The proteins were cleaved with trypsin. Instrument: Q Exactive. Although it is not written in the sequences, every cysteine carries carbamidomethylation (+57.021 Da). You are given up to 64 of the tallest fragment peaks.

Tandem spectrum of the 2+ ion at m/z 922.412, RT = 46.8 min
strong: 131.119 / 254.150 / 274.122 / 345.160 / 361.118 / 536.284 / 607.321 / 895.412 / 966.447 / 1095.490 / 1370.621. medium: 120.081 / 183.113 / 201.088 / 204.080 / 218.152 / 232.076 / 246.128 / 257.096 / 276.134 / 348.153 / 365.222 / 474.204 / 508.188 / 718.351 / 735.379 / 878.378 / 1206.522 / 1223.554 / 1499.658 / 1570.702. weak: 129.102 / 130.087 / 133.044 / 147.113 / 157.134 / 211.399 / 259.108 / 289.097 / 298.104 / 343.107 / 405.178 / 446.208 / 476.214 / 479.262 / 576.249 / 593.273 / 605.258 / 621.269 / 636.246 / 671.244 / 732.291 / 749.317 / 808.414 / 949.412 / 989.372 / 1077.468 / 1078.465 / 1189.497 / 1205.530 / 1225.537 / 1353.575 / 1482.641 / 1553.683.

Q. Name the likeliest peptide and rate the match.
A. LCAEFQEACQAGNFAK, 99%

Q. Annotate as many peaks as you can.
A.
- 274.122: b2
- 966.447: y9
- 1095.490: y10
- 1370.621: y12
- 361.118: internal-CAE
- 345.160: b3
- 895.412: y8
- 536.284: y5
- 607.321: y6
- 1223.554: y11
- 1206.522: y11-NH3
- 1570.702: y14
- 474.204: b4
- 232.076: internal-CA
- 246.128: a2
- 1499.658: y13
- 120.081: immonium F
- 735.379: y7
- 218.152: y2
- 365.222: y3
- 718.351: y7-NH3
- 878.378: b7
- 508.188: internal-CAEF
- 348.153: internal-AEF
- 201.088: internal-AE
- 276.134: internal-FQ
- 204.080: internal-CA-CO
- 147.113: y1
- 446.208: a4
- 1078.465: y10-NH3
- 133.044: immonium C(cam)
- 593.273: a5
- 479.262: y4
- 1205.530: y11-H2O
- 949.412: b8
- 405.178: internal-EFQ
- 343.107: internal-CAE-H2O
- 1482.641: y13-NH3
- 476.214: internal-AEFQ
- 289.097: internal-CQ
- 129.102: y1-H2O
- 1553.683: y14-NH3
- 621.269: b5
- 130.087: y1-NH3